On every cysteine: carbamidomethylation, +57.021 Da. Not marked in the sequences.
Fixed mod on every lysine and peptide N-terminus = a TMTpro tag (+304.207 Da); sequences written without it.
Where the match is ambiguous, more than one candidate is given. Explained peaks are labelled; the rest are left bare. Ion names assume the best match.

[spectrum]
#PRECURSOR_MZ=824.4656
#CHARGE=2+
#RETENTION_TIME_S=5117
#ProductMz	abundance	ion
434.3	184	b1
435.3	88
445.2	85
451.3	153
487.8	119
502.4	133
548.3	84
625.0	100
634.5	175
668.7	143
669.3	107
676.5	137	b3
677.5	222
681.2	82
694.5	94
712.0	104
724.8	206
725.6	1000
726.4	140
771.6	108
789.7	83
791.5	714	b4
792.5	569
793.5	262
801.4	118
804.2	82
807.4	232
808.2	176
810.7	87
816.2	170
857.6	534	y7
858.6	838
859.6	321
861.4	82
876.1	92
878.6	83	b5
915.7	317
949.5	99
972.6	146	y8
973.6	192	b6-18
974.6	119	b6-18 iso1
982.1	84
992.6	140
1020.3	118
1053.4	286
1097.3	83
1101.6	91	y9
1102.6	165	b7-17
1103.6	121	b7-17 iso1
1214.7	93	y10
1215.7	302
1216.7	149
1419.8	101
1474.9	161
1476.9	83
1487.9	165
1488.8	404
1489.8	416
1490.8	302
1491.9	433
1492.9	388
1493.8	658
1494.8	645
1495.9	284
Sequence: ELEDSLQQLLR
Confidence: good, 90%
Alternatives: n/a
Modified residues: only the fixed ones | Elemental formula: C65[13C]7H123N17[15N]2O24 | Calculated monoisotopic mass: 1646.9164 Da | Error: +0.2 ppm | Backbone bonds with an ion: 5 of 10 | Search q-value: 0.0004 | Protein: Nesprin-2 (SYNE2, Q8WXH0) | Residues: 1937-1947 | Precursor neutral mass: 1646.917 Da

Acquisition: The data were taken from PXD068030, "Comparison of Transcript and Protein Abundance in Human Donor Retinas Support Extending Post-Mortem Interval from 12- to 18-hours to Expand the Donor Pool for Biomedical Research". Taxon: Homo sapiens. Sample conditions: material: retina (macular punch inferior to fovea); mixed in multiplex: post-mortem interval 12 h and 18 h, 7 donors; fraction: high pH fraction 24% acetonitrile. The peptides result from digestion with trypsin. Instrument and fragmentation method: Orbitrap Eclipse, CID. Fragments were measured at unit resolution, so match them within 0.5 m/z.